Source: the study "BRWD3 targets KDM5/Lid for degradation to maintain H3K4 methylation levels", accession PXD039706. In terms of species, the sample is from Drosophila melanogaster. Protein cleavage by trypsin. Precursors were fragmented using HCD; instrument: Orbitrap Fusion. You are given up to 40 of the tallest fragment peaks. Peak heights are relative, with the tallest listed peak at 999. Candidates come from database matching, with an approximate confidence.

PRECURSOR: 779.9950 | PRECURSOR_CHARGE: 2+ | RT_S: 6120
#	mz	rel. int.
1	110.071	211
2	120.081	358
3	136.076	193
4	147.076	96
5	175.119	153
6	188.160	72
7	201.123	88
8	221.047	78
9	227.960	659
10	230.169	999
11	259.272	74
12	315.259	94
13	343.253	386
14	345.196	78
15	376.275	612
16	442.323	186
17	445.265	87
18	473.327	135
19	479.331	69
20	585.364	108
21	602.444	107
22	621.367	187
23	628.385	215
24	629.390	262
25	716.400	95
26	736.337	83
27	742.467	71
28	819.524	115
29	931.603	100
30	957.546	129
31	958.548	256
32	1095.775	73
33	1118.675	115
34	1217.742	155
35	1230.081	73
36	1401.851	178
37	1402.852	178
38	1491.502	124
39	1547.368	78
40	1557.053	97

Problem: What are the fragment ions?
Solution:
230.169: tag ion
315.259: a1+
343.253: b1+
376.275: y1+
442.323: b2+
602.444: y3+
628.385: b4+
931.603: y6+
957.546: b7+

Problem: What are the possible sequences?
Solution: (tmt)-LVADLTDLIK(tmt) (98%)

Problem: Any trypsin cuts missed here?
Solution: Missed cleavages: none.

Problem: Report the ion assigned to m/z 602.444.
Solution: It is y3+ at m/z 602.444: the last 3 residues (LIK), charge 1+.